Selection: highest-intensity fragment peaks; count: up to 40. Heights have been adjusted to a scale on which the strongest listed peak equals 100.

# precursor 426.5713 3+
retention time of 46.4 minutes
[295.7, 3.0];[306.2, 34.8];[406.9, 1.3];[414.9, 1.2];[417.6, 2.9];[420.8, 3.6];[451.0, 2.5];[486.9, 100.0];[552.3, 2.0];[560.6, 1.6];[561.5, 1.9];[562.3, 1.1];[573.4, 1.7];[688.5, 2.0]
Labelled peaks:
- y2, 306.2
- y6, 688.5
- b3++, 295.7
- b7++, 486.9
- b8++, 552.3
Leading candidate: [TMT6plex]-GFRPGLDMR
Conf.: 95%
Precursor error: +0.6 ppm
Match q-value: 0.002
From protein: Liprin-beta-1 (Ppfibp1, Q8C8U0)
Position in protein: 899-907
Protein's organism: Mus musculus
Order taken from the database: G1-R3, P4-D7

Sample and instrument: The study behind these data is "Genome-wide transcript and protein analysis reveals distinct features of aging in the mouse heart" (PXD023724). The sample is from Mus musculus. Recorded for this sample: strain: Diversity Outbred; material: heart; mixed in run: 10 mice of ages 6, 12 and 18 months, both sexes. Proteins were digested with trypsin. Recorded with CID fragmentation (instrument: Orbitrap Fusion). Fragments were measured at unit resolution, so match them within 0.5 m/z.